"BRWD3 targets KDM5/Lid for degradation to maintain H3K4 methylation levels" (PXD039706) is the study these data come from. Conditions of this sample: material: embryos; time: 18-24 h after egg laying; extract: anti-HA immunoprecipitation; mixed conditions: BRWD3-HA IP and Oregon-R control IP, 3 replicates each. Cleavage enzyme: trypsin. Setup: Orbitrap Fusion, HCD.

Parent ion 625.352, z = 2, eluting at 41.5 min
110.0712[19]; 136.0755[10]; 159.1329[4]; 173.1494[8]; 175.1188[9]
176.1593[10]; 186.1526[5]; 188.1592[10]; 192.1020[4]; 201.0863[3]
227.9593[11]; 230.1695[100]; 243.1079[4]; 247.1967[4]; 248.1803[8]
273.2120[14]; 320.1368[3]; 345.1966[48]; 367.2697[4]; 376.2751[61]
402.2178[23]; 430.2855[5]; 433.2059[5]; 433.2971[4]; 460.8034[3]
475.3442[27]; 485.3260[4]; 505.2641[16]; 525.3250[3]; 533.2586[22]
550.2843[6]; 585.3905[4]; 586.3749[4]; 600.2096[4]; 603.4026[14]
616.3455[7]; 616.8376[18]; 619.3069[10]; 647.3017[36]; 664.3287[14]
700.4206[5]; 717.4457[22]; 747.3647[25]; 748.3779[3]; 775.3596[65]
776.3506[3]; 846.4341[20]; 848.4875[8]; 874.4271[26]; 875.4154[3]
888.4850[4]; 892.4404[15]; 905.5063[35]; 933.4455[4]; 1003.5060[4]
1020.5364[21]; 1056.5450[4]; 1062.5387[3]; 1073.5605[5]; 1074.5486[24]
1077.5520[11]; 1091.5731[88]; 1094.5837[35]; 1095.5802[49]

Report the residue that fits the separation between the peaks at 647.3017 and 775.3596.
The difference is 128.0579, which corresponds to glutamine (Q), residue mass 128.0586.

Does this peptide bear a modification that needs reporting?
Yes, namely a TMT 6/10/11-plex tag on the N-terminus and a TMT 6/10/11-plex tag on K7.

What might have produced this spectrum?
(tmt)-DGMNQVK(tmt) (0.99)

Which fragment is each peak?
- y(1), 376.2751
- y(2), 475.3442
- y(3), 603.4026
- y(4), 717.4457
- y(5), 848.4875
- y(6), 905.5063
- b(1), 345.1966
- b(2), 402.2178
- b(3), 533.2586
- b(4), 647.3017
- b(5), 775.3596
- b(6), 874.4271
- y(3)-H2O, 585.3905
- y(3)-NH3, 586.3749
- y(4)-NH3, 700.4206
- y(6)-NH3, 888.4850
- a(3), 505.2641
- a(4), 619.3069
- a(5), 747.3647
- a(6), 846.4341
- prec-H2O^2, 616.3455
- prec-NH3^2, 616.8376
- int. NQ, 243.1079
- whole tag, 230.1695

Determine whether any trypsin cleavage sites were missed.
It has none.